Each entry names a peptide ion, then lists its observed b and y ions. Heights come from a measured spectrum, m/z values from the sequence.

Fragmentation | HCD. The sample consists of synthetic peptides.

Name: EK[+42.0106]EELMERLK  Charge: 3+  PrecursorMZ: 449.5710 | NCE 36
mz 147.113 intensity 18 [y1]
mz 208.653 intensity 2 [y3(2+)]
mz 260.197 intensity 6 [y2]
mz 273.174 intensity 2 [y4(2+)]
mz 300.155 intensity 10 [b2]
mz 338.694 intensity 15 [y5(2+)]
mz 395.236 intensity 17 [y6(2+)]
mz 416.298 intensity 26 [y3]
mz 429.198 intensity 10 [b3]
mz 459.758 intensity 7 [y7(2+)]
mz 524.279 intensity 7 [y8(2+)]
mz 545.341 intensity 81 [y4]
mz 609.332 intensity 1 [y9(2+)]
mz 676.381 intensity 100 [y5]
mz 789.465 intensity 36 [y6]
mz 918.508 intensity 9 [y7]
mz 1047.550 intensity 2 [y8]

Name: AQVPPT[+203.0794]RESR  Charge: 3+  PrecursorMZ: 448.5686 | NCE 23
mz 200.103 intensity 36 [b2]
mz 262.151 intensity 4 [y2]
mz 299.171 intensity 7 [b3]
mz 474.741 intensity 2 [y6(2+)]
mz 523.267 intensity 100 [y7(2+)]
mz 572.801 intensity 73 [y8(2+)]
mz 636.831 intensity 2 [y9(2+)]

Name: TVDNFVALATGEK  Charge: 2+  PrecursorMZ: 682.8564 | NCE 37
mz 147.113 intensity 23 [y1]
mz 201.123 intensity 70 [b2]
mz 276.155 intensity 10 [y2]
mz 316.150 intensity 25 [b3]
mz 333.177 intensity 53 [y3]
mz 430.193 intensity 12 [b4]
mz 434.225 intensity 96 [y4]
mz 505.262 intensity 78 [y5]
mz 577.262 intensity 14 [b5]
mz 618.346 intensity 50 [y6]
mz 632.333 intensity 2 [y12(2+)]
mz 676.330 intensity 1 [b6]
mz 689.383 intensity 100 [y7]
mz 788.451 intensity 59 [y8]
mz 935.520 intensity 17 [y9]
mz 1032.536 intensity 2 [b10]
mz 1049.563 intensity 8 [y10]
mz 1164.589 intensity 23 [y11]